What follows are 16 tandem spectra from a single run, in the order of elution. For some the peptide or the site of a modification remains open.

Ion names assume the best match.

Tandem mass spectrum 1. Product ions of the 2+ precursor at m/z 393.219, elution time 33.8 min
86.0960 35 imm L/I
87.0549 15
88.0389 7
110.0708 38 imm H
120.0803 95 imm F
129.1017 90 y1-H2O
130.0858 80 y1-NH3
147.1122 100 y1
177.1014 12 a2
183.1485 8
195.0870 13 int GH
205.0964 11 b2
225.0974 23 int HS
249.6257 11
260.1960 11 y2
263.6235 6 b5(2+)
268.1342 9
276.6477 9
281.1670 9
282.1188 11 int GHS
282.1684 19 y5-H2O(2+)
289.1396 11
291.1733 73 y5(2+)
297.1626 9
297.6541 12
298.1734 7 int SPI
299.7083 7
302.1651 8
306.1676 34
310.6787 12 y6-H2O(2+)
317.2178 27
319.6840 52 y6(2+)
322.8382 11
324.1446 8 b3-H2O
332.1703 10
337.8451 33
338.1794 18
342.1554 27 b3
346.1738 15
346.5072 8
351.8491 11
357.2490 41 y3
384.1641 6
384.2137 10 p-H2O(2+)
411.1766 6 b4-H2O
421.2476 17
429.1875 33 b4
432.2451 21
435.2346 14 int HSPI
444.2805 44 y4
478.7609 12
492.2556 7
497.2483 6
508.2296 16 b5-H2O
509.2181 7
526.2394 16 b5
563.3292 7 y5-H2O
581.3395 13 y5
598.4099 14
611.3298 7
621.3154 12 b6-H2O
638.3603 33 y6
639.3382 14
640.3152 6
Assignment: FGHSPIK, near certain, 99%

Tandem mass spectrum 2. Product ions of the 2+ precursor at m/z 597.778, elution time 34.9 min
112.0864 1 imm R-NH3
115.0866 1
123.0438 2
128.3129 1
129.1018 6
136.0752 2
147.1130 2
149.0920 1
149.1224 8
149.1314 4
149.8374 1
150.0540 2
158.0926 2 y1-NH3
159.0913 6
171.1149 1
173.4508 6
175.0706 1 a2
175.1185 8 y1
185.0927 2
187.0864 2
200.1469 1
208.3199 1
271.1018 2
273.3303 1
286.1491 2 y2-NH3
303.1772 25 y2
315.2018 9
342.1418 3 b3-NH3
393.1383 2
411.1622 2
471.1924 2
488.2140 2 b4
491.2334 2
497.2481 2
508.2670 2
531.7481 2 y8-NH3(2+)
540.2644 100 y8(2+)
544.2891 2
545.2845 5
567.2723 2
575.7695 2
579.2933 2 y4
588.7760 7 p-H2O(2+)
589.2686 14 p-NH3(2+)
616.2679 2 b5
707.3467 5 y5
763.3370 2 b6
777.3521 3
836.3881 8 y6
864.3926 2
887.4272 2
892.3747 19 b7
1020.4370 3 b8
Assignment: DSREQFEQR, near certain, 99%

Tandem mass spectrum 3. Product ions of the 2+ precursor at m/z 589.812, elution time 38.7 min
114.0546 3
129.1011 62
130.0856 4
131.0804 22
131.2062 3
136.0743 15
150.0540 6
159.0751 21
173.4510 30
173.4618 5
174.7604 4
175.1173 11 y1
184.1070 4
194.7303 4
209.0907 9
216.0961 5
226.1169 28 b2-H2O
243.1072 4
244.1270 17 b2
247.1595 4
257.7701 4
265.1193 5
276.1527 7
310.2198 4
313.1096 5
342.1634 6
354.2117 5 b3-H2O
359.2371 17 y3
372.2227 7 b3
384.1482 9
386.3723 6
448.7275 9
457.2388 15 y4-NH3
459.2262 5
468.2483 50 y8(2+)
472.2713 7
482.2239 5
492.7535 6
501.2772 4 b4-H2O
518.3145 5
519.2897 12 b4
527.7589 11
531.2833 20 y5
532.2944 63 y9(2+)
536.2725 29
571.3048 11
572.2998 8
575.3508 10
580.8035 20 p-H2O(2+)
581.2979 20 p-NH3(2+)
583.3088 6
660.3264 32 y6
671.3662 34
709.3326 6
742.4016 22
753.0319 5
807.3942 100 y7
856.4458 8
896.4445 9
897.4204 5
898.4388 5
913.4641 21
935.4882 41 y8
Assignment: DKKFEGDALR, near certain, 99%

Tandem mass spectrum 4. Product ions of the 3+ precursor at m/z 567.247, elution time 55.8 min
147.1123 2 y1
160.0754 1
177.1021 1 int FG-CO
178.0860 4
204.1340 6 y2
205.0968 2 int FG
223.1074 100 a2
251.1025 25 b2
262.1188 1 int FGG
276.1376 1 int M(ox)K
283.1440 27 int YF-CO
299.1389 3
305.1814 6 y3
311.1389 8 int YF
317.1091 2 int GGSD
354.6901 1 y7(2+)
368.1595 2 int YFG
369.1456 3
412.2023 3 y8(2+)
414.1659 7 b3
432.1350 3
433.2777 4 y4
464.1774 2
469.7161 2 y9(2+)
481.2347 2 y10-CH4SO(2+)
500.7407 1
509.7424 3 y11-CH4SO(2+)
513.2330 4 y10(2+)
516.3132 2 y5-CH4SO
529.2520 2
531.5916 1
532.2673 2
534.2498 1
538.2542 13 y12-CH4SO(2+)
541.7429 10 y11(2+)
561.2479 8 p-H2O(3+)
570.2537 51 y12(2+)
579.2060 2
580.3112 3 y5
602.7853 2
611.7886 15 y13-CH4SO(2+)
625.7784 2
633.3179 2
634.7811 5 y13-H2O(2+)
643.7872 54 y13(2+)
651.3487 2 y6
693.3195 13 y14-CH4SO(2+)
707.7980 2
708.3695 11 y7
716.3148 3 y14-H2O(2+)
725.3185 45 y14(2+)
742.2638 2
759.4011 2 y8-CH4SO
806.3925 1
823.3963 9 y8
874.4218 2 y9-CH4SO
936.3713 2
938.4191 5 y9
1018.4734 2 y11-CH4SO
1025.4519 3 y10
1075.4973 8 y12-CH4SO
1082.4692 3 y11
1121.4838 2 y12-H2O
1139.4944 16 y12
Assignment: SYYFGGSDDGAM(ox)KTGK, near certain, 99%

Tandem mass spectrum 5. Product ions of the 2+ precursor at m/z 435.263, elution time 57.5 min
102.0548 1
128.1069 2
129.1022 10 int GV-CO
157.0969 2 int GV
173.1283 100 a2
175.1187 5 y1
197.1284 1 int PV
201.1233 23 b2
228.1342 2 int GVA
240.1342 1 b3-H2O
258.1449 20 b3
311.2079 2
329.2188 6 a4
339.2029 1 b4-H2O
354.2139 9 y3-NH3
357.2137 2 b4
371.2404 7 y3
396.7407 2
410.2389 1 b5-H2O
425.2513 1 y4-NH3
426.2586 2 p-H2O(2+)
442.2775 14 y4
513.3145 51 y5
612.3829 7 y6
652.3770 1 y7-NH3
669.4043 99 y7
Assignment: SIGVAAPVR, near certain, 99%

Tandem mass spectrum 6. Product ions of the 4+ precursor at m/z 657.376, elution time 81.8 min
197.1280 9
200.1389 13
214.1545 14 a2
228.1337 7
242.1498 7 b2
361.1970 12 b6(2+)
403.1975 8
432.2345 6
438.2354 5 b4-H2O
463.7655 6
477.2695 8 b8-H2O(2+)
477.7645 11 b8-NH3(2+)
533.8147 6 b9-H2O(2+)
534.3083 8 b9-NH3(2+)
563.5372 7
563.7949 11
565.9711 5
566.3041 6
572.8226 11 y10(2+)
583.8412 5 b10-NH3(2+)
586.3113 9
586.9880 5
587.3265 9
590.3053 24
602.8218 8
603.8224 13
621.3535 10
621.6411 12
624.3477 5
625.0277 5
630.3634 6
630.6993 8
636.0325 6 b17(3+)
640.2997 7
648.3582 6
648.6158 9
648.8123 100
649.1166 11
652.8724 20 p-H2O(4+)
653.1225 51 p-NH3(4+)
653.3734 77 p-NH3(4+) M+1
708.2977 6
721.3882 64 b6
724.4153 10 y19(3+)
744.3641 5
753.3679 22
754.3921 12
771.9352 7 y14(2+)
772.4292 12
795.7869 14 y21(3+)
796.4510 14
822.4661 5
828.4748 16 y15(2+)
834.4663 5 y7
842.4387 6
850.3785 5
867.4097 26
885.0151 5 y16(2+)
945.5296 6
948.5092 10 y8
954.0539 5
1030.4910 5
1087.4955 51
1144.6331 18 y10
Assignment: QIVDHKHILVNGKPVNIPSYQVK, very likely, 90%

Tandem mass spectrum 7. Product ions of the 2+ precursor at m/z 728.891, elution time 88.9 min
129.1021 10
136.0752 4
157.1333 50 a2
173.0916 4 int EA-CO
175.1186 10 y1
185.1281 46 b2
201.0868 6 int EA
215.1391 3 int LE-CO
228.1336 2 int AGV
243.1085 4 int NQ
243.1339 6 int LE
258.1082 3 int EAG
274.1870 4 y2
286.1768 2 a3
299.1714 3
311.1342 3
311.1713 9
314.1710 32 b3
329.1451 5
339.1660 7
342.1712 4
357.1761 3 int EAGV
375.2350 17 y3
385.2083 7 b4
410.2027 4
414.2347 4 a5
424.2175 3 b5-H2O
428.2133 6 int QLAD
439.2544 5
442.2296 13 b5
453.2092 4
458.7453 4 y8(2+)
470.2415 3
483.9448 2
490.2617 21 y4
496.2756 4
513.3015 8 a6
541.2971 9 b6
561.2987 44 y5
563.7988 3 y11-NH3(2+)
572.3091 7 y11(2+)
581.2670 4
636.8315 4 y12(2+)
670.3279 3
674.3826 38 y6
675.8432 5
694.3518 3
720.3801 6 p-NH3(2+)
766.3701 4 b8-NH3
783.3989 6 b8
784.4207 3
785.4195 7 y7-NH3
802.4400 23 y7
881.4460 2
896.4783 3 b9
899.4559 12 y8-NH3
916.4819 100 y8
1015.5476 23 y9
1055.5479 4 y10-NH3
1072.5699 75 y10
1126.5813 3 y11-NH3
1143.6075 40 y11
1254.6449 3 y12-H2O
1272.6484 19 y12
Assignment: ALEAGVNQLADTVR, near certain, 99%

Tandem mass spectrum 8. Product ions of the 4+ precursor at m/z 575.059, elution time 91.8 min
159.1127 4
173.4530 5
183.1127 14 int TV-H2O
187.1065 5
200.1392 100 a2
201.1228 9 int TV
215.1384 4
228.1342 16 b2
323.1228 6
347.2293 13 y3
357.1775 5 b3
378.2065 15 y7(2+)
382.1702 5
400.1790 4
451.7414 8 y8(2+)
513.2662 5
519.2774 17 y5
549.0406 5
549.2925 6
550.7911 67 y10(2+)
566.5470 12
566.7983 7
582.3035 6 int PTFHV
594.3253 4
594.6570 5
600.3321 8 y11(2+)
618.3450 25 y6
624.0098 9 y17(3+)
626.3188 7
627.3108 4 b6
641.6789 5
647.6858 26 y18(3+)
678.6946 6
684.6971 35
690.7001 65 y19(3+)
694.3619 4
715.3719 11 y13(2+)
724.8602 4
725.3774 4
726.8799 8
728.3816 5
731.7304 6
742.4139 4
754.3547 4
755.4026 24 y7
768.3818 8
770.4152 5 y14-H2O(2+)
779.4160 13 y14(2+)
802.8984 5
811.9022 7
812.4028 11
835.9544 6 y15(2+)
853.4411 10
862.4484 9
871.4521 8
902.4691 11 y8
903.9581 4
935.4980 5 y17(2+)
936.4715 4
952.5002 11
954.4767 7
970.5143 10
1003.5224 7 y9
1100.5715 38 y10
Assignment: NIEAAQLKETVPTFHVGDTVK, near certain, 99%

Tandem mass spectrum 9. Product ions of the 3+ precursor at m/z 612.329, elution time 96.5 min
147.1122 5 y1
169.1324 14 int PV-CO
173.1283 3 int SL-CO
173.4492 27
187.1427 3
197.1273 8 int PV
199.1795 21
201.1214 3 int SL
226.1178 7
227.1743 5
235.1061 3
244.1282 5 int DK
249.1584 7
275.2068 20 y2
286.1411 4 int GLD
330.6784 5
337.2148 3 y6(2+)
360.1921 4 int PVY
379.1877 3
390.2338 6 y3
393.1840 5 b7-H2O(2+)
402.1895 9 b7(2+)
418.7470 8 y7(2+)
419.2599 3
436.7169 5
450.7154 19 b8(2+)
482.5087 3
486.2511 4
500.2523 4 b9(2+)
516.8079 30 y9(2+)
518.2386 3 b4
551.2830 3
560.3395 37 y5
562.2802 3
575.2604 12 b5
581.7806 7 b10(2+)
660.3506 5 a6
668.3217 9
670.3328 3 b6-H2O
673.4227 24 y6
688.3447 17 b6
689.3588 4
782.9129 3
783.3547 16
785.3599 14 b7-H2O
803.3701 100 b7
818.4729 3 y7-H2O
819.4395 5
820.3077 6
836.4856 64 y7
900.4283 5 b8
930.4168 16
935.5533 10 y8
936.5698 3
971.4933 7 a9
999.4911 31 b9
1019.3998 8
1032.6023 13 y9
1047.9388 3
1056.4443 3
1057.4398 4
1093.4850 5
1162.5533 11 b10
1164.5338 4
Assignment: C[+58.0055]RSLGLDPVYLGIDKK, very likely, 90%

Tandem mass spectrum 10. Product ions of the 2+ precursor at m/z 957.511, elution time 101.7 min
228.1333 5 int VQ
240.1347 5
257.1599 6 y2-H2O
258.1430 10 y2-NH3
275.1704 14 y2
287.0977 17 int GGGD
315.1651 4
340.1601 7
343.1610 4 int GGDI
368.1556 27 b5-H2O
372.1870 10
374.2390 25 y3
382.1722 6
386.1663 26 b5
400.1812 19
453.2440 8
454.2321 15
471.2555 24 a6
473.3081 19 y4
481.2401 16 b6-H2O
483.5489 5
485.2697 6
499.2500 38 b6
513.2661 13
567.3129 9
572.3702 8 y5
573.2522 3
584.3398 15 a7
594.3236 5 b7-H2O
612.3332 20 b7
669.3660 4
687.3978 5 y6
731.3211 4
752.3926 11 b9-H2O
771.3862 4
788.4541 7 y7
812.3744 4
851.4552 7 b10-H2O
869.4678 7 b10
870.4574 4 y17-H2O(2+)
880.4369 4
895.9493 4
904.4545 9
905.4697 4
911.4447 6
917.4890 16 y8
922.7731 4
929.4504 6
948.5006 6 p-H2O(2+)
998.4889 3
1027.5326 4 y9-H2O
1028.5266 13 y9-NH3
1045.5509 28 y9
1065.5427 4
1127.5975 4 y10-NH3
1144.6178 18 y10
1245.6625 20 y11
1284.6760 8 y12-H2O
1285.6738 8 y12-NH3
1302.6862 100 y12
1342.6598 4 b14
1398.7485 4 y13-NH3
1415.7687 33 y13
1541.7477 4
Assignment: VGGGDIIGTVQETDVVVQK, near certain, 99%

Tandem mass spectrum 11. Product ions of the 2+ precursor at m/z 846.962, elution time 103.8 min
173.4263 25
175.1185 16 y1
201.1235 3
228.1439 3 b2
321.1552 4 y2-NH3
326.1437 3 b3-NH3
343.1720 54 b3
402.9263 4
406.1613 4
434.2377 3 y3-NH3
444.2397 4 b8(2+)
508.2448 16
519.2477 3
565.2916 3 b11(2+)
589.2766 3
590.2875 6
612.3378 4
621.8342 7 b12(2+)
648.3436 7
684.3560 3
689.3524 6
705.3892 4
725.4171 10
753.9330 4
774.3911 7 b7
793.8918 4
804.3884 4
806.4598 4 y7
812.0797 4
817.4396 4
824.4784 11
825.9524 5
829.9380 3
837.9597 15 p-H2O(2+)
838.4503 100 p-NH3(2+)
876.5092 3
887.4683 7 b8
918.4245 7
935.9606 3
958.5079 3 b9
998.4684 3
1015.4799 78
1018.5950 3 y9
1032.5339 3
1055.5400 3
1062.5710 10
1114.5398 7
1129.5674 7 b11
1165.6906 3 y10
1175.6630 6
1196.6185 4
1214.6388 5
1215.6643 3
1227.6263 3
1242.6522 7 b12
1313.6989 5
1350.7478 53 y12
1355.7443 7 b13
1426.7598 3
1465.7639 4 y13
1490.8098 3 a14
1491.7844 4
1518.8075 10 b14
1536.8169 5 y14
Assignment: RADGQFVLAGNILYR, near certain, 99%
Probable second peptide in the scan: TTDLSALPDKATVLVPNDVTNEAR, charge 3, m/z 847.44; its peaks: y5 590.2875, y6 689.3524, y7 804.3884, y8 918.4245, y9 1015.4799, y10 1114.5398, y11 1227.6263, b13 1313.6989

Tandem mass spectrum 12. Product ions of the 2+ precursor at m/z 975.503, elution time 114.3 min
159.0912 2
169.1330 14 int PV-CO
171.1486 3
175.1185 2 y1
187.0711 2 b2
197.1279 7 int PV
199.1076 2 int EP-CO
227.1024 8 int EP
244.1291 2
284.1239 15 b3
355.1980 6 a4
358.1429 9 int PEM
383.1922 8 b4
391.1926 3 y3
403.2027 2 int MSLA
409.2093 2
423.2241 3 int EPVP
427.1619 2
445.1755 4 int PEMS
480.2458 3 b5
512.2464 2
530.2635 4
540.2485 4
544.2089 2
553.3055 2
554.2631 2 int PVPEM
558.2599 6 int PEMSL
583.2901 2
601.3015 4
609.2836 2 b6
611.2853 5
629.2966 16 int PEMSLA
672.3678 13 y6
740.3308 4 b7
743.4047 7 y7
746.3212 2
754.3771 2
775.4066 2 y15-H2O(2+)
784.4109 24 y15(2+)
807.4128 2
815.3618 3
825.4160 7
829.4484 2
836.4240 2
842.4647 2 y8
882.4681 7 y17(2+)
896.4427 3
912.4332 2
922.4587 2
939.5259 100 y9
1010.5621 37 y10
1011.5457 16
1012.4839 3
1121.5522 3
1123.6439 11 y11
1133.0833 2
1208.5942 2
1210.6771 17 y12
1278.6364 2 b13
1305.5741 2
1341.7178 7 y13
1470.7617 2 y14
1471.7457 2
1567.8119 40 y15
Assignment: GEPVPEMSLAPVAPALSER, near certain, 99%

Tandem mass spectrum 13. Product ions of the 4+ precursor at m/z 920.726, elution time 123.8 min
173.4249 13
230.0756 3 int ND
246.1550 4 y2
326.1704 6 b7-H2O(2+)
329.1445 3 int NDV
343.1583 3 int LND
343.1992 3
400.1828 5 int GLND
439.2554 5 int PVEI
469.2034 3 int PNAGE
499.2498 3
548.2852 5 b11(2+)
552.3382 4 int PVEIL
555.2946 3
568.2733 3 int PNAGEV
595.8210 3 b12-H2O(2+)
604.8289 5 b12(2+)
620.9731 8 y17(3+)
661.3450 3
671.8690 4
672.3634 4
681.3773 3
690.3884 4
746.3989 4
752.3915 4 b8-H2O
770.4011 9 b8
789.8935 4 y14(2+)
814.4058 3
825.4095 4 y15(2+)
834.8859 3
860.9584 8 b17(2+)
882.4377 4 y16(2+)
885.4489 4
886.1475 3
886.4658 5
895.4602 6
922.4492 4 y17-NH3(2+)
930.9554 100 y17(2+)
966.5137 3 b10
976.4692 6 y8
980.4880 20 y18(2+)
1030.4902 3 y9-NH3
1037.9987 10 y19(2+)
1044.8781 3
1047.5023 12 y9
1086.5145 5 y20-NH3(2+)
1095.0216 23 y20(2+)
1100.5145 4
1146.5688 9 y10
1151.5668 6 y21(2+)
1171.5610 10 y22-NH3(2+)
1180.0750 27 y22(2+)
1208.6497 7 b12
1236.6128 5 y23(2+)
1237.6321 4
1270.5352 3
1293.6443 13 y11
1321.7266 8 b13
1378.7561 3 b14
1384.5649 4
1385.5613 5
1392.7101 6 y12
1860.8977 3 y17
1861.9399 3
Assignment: VKEAGPSTPVEILGLNDVPNAGEVFVATENEKEAR, near certain, 99%

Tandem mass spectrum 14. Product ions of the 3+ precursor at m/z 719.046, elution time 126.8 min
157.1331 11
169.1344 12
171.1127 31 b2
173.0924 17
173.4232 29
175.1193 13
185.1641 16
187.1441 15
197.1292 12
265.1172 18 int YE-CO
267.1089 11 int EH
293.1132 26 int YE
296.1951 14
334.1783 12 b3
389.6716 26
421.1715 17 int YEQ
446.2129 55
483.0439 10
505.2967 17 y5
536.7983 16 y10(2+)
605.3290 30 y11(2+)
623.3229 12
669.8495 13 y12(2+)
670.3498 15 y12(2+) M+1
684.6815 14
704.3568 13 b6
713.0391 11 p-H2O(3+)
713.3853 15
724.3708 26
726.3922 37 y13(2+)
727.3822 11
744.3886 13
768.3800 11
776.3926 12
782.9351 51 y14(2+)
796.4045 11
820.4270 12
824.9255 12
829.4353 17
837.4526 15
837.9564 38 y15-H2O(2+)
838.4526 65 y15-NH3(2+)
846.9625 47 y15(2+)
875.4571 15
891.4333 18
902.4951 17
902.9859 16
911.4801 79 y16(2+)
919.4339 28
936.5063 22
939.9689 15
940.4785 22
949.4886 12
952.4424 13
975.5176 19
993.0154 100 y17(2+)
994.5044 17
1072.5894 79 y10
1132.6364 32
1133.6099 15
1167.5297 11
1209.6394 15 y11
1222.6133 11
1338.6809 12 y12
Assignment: GIYEQLLEHPEEVITGTVK, near certain, 99%

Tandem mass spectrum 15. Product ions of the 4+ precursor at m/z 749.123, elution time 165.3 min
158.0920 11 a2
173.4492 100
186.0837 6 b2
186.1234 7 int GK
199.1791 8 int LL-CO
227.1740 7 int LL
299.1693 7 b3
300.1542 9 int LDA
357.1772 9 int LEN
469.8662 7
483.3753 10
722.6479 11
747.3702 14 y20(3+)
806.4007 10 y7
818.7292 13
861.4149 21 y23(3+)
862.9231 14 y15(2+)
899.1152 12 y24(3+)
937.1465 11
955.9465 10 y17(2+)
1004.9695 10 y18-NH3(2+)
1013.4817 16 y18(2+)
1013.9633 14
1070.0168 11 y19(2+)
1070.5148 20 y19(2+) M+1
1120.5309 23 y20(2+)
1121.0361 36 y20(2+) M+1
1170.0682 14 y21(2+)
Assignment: NALLENVTLDADGKIDFDDKSVTENTR, very likely, 90%

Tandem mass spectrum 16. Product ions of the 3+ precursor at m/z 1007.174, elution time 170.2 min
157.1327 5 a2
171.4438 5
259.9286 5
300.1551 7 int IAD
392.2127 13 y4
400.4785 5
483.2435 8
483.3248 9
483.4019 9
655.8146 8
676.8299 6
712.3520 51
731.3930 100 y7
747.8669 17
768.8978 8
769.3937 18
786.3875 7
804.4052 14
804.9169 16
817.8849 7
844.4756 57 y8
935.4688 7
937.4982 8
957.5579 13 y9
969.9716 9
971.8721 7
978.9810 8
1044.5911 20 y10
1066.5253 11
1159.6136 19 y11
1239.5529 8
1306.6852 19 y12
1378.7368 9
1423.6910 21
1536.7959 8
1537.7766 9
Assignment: AIADELGMELEIEDIAFDSIIPELTSGK, toss-up, 45%; or AIADELGMELEIEDIAFDSIIPEITSGK, toss-up, 45%
Leucine and isoleucine cannot be told apart here.

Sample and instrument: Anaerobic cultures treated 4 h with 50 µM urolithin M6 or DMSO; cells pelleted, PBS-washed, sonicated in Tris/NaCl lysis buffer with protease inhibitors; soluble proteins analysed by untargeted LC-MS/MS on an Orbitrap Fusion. Sample details: material: cell lysate; treatment: vehicle (DMSO); time: 4 h. Proteolysis was carried out with trypsin. Measured on Orbitrap Fusion.